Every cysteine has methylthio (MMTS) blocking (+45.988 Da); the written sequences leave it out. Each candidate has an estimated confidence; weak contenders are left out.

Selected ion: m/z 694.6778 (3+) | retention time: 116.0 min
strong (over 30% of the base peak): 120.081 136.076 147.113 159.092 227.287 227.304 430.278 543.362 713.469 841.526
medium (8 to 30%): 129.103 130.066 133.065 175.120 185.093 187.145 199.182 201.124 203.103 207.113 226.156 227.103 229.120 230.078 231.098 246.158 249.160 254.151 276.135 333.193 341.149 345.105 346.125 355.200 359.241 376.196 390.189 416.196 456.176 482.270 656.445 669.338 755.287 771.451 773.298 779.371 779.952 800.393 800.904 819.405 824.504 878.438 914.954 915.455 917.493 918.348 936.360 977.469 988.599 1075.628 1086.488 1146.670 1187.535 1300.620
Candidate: TEDPENSYASFQGLLALAR
Conf.: confident, 99%
Modified residues: none | Calculated monoisotopic mass: 2081.0065 Da | Explained intensity: 49% | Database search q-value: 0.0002 | Observed mass: 2081.012 Da | Order not fixed by the main ion series: T1-E2, P4-S7
Peak annotations:
mz,ion
120.081,immonium F
136.076,immonium Y
175.120,y1
203.103,a2
227.103,internal PE
231.098,b2
246.158,y2
276.135,internal FQ
341.149,internal PEN
346.125,b3
359.241,y3
430.278,y4
456.176,internal DPEN
543.362,y5
656.445,y6
713.469,y7
755.287,b7-H2O
773.298,b7
824.504,y8-NH3
841.526,y8
918.348,b8-H2O
936.360,b8
988.599,y9
1075.628,y10
1146.670,y11

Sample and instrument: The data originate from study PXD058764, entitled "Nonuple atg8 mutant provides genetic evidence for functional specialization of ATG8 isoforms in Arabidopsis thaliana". Biological source: Arabidopsis thaliana. Recorded for this sample: strain: Col-0; material: seedlings, 7-day-old; extract: streptavidin pull-down of biotinylated proteins, on-bead trypsin digest. The digestion used trypsin. Setup: Orbitrap Exploris 480, HCD.